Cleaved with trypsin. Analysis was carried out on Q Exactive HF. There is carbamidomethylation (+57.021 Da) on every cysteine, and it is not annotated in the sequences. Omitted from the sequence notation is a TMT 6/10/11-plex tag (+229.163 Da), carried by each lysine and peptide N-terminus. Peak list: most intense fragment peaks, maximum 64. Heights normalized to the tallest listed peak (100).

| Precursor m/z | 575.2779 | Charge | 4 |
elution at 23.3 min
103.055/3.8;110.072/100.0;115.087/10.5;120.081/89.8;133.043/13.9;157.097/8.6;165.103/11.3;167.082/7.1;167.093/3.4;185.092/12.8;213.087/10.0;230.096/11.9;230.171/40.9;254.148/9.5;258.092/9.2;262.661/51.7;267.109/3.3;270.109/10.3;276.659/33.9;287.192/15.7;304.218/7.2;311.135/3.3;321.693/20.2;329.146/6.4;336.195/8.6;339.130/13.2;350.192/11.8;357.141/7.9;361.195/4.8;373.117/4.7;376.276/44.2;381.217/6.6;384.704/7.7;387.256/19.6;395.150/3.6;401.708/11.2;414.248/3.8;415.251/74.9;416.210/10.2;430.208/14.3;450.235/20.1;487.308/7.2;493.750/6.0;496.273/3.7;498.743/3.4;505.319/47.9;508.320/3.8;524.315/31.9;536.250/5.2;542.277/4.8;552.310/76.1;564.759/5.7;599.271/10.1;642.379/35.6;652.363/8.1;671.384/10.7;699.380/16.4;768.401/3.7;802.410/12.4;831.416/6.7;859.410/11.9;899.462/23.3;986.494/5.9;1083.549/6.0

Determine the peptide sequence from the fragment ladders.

The precursor at m/z 575.2779 with charge 4+ has a neutral mass of 2297.082 Da.

Reading from the C-terminal end, the y series starts at water plus a proton (19.018):
y1 376.276: +357.258 = K(+229.16)
y2 505.319: +129.043 = E
y3 642.379: +137.060 = H
y4 802.410: +160.031 = C(+57.02)
y5 899.462: +97.052 = P
y6 986.494: +87.032 = S
y7 1083.549: +97.055 = P
What remains between the final y ion and the whole peptide (MH+)? 1214.54 = residues not identified by this step

Reading the b ions from the N-terminus, with a proton (1.007) as the start:
b1 287.192: +286.185 = G with the terminal +229.16
b2 415.251: +128.059 = Q
b3 552.310: +137.059 = H
b4 699.380: +147.070 = F
b5 859.410: +160.030 = C(+57.02)

From b 859.410, y 1083.549 and the neutral mass: 356.14 = residues not identified by this step

These singly charged ions give only part of the sequence: GQHFC<356.14>PSPCHEK.

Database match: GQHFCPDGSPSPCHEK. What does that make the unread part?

356.14: PDGS, 356.133 by calculation
Whole peptide: calculated 2297.072 Da, measured 2297.082.

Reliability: 99%
Fragment annotation: 110.072 (Imm-H) | 120.081 (Imm-F) | 552.310 (b3) | 415.251 (b2) | 505.319 (y2) | 376.276 (y1) | 230.171 (cleaved tag) | 642.379 (y3) | 276.659 (b3++) | 524.315 (a3) | 899.462 (y5) | 321.693 (y3++) | 450.235 (y5++) | 387.256 (a2) | 699.380 (b4) | 287.192 (b1) | 430.208 (b5++) | 133.043 (Imm-C(cam)) | 185.092 (internal SP) | 802.410 (y4) | 230.096 (internal CP-CO) | 859.410 (b5) | 350.192 (b4++) | 401.708 (y4++) | 671.384 (a4) | 270.109 (internal PDG) | 599.271 (b9-H2O++) | 213.087 (internal PD) | 258.092 (internal CP) | 157.097 (internal SP-CO) | 357.141 (internal PDGS) | 487.308 (y2-H2O) | 167.082 (internal SP-H2O) | 831.416 (a5) | 329.146 (internal GSPS) | 493.750 (y6++) | 1083.549 (y7) | 986.494 (y6) | 564.759 (b8++) | 536.250 (b7++) | 542.277 (y7++) | 373.117 (internal CPD) | 395.150 (internal PCH) | 267.109 (internal HE)